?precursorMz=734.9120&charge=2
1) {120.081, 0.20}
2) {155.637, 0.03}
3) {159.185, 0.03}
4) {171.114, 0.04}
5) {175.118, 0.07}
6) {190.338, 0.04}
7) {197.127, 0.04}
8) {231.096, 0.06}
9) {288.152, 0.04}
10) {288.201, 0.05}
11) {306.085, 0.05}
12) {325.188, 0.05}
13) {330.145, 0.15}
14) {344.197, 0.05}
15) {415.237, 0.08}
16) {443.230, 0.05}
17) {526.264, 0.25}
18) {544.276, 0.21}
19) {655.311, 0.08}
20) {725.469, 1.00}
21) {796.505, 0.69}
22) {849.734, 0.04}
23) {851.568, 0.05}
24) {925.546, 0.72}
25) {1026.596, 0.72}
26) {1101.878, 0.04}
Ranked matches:
#1 [Glu->pyro-Glu]-EAFLTEAPINIIR | 75%
Observed mass: 1467.809 Da
Peak labels:
120.081,imm. F
175.118,y1
231.096,int TE
288.201,y2
325.188,int PIN
330.145,b3
415.237,a4
443.230,b4
526.264,b5-H2O
544.276,b5
655.311,b6-H2O
725.469,y6
796.505,y7
925.546,y8
1026.596,y9

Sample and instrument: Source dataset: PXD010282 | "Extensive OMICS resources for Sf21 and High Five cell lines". Organisms in this study: Spodoptera frugiperda and Trichoplusia ni. Conditions of this sample: strain: High Five; material: cells; extract: tryptic peptides, high pH reversed-phase prefractionated; method: MaxQuant Andromeda peak list, HCD FTMS. The proteins had been digested by trypsin. The peak lists were processed by MaxQuant, which moves fragments of known charge to their 1+ m/z.